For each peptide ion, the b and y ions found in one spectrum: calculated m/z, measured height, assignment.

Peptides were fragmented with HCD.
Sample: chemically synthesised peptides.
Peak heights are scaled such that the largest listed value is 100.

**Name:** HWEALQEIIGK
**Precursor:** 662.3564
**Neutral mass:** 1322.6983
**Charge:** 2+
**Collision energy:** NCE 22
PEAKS
147.1128,8 = y1
204.1343,34 = y2
317.2183,22 = y3
324.1455,86 = b2
430.3024,10 = y4
447.7089,7 = b7++
453.1881,15 = b3
504.2509,11 = b8++
524.2252,8 = b4
559.3450,6 = y5
593.8270,37 = y10++
637.3093,9 = b5
687.4036,11 = y6
765.3679,4 = b6
800.4876,7 = y7
871.5247,29 = y8
894.4105,22 = b7
1000.5673,100 = y9
1007.4945,34 = b8
1120.5786,35 = b9
1177.6000,9 = b10
1186.6466,53 = y10

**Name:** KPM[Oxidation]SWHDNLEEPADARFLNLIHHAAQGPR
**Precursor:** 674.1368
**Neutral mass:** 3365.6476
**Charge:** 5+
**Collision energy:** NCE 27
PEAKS
175.1190,2 = y1
226.1550,2 = b2
329.1932,3 = y3
368.6961,27 = y7++
392.1840,6 = b6++
437.2256,12 = y8++
449.6974,13 = b7++
457.2518,2 = y4
493.7676,1 = y9++
506.7189,17 = b8++
528.2889,11 = y5
563.2609,10 = b9++
567.6534,100 = y15+++
599.3260,21 = y6
627.7822,9 = b10++
646.3018,4 = b5
692.3035,17 = b11++
705.0399,10 = y19+++
736.3849,13 = y7
748.0540,23 = y20+++
756.6882,4 = b19+++
776.3484,2 = b13++
785.7487,9 = y21+++
794.3829,7 = b20+++
823.7631,7 = y22+++
833.8619,21 = b14++
862.1053,6 = y23+++
873.4438,6 = y8
877.7639,3 = b22+++
992.5349,4 = y18++
1191.0708,3 = b20++
1247.6128,4 = b21++
1383.5997,2 = b11

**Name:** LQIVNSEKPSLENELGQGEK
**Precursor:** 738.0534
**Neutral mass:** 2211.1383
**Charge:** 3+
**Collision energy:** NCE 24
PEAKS
147.1128,1 = y1
242.1499,100 = b2
276.1554,1 = y2
333.1768,3 = y3
355.2340,30 = b3
437.7169,1 = y8++
454.3024,7 = b4
461.2354,1 = y4
502.2382,1 = y9++
505.2875,1 = b9++
518.2569,7 = y5
548.8035,1 = b10++
558.7802,1 = y10++
568.3453,2 = b5
605.3455,1 = b11++
631.3409,5 = y6
650.8226,6 = y12++
655.3774,1 = b6
669.8668,1 = b12++
714.8701,4 = y13++
726.8883,1 = b13++
760.3835,2 = y7
779.3914,3 = y14++
784.4199,1 = b7
791.4096,2 = b14++
822.9074,8 = y15++
847.9516,1 = b15++
874.4265,4 = y8
879.9288,29 = y16++
912.5149,1 = b8
929.4631,41 = y17++
969.0024,1 = b18++
986.0051,59 = y18++
1003.4691,2 = y9
1033.5237,1 = b19++
1050.0344,2 = y19++
1096.5997,1 = b10
1116.5531,1 = y10
1203.5852,1 = y11
1209.6837,1 = b11
1300.6379,7 = y12
1338.7263,1 = b12
1428.7329,1 = y13

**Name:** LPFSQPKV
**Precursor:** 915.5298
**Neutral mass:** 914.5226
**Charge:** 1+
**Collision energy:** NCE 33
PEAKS
211.1441,45 = b2
246.1812,20 = y2
343.2340,100 = y3
358.2125,36 = b3
445.2445,36 = b4
558.3246,24 = y5
573.3031,70 = b5
705.3930,10 = y6
798.4509,13 = b7
802.4457,46 = y7

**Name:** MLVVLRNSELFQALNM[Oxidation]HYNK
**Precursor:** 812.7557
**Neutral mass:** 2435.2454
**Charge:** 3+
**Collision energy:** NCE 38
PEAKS
147.1128,24 = y1
245.1318,88 = b2
261.1557,29 = y2
344.2002,27 = b3
424.2191,26 = y3
443.2686,7 = b4
521.7893,7 = b9++
561.2780,23 = y4
708.3134,10 = y5
822.3563,16 = y6
913.5288,8 = b8
935.4404,12 = y7
1006.4775,22 = y8
1042.5714,100 = b9
1155.6554,49 = b10
1302.7239,21 = b11